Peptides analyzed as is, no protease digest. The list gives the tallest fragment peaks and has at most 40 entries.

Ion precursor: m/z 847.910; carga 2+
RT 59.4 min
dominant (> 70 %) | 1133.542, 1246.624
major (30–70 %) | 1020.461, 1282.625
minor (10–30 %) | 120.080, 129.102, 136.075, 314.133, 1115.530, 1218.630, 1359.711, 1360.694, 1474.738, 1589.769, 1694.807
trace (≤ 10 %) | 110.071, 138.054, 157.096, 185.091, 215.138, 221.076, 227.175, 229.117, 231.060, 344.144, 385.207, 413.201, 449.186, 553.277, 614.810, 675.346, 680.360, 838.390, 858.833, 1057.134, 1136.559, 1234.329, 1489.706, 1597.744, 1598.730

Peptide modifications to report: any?
No modifications to list.

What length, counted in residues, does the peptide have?
Its length is 16 residues.

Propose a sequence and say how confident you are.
{"PSGTFGKETDLLLDDS": "99%"}

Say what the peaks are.
F immonium	120.080
a2	157.096
b2	185.091
y2	221.076
internal LL	227.175
internal DL	229.117
internal DD	231.060
internal LDD	344.144
y4	449.186
b12-H2O²⁺	614.810
b7	675.346
b13²⁺	680.360
b10	1020.461
b11-H2O	1115.530
b11	1133.542
a12	1218.630
b12	1246.624
b13	1359.711
b14	1474.738
b15	1589.769
y15	1597.744
parent	1694.807

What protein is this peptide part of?
Peroxiredoxin-5, mitochondrial (PRDX5, Q9BGI1), residues 158 to 173.

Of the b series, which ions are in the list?
b2, b7, b10, b11, b12, b13, b14 and b15.

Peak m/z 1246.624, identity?
For m/z 1246.624, the assignment is b12: the first 12 residues (PSGTFGKETDLL), charge 1+.